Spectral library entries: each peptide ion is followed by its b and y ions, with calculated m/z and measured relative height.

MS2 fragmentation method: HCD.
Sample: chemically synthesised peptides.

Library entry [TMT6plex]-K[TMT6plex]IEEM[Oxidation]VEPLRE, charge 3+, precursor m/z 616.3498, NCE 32
148.060 8 y1
294.218 25 b1^2+
304.162 3 y2
350.760 27 b2^2+
415.281 70 b3^2+
479.802 66 b4^2+
514.298 100 y4
553.320 40 b5^2+
587.428 6 b1
602.854 31 b6^2+
643.341 19 y5
667.375 69 b7^2+
715.902 6 b8^2+
742.409 22 y6
772.444 9 b9^2+
889.445 5 y7
1018.487 8 y8
1147.530 4 y9

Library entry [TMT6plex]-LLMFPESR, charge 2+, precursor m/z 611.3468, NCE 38
175.119 28 y1
262.151 100 y2
343.254 42 b1
456.338 38 b2
488.246 12 y4
587.379 52 b3
635.315 8 y5
734.447 35 b4
766.355 11 y6
831.500 1 b5
879.439 18 y7
960.543 12 b6

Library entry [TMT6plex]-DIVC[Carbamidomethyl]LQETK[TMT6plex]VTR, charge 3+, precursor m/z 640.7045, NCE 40
175.119 76 y1
276.167 12 y2
345.197 100 b1
375.235 7 y3
417.274 18 y5^2+
458.281 81 b2
481.795 5 y6^2+
557.350 85 b3
602.367 10 y8^2+
682.382 18 y9^2+
717.380 54 b4
731.916 13 y10^2+
788.458 24 y11^2+
830.464 14 b5
833.541 8 y5
873.497 11 b11^2+
958.523 6 b6
962.583 11 y6
1090.642 12 y7
1203.726 9 y8
1363.756 15 y9

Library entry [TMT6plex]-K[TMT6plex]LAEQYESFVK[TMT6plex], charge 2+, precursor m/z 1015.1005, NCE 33
376.276 100 y1
475.344 32 y2
514.829 3 b5^2+
587.428 56 b1
596.361 3 b6^2+
622.413 16 y3
660.882 8 b7^2+
700.512 22 b2
704.398 15 b8^2+
709.445 34 y4
771.549 17 b3
777.932 10 b9^2+
827.466 9 b10^2+
838.487 11 y5
900.592 24 b4
1001.551 12 y6
1028.651 16 b5
1129.609 12 y7
1191.714 8 b6
1258.652 8 y8
1320.756 17 b7
1329.689 10 y9
1407.788 6 b8
1442.773 12 y10
1554.857 10 b9
1653.925 8 b10

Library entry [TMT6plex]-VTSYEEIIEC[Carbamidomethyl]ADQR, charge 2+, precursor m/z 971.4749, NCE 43
175.119 24 y1
303.178 100 y2
329.239 27 b1
418.204 1 y3
430.286 14 b2
489.242 3 y4
517.318 13 b3
649.272 7 y5
680.382 9 b4
778.315 2 y6
809.424 15 b5
891.399 2 y7
938.467 23 b6
1004.483 2 y8
1051.551 6 b7
1133.526 1 y9
1262.568 1 y10

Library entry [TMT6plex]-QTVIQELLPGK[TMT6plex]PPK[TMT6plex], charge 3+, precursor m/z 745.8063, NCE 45
237.168 1 y2^2+
285.694 1 y3^2+
358.229 41 b1
376.276 89 y1
459.276 60 b2
464.323 3 y4^2+
473.328 58 y2
492.834 3 y5^2+
541.360 21 y6^2+
558.345 94 b3
570.381 100 y3
597.902 2 y7^2+
671.429 61 b4
799.488 43 b5
839.537 1 y11^2+
928.530 62 b6
984.661 3 y5
1041.614 20 b7
1081.713 18 y6
1154.698 6 b8
1194.797 1 y7

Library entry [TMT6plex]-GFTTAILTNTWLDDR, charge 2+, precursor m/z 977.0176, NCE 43
175.119 91 y1
287.192 44 b1
290.146 100 y2
405.173 9 y3
434.260 27 b2
518.257 4 y4
535.308 23 b3
636.355 36 b4
704.336 6 y5
707.393 62 b5
805.384 4 y6
820.477 36 b6
919.427 4 y7
933.561 12 b7
1020.474 4 y8
1034.608 4 b8
1133.559 4 y9
1148.651 4 b9
1418.727 3 y12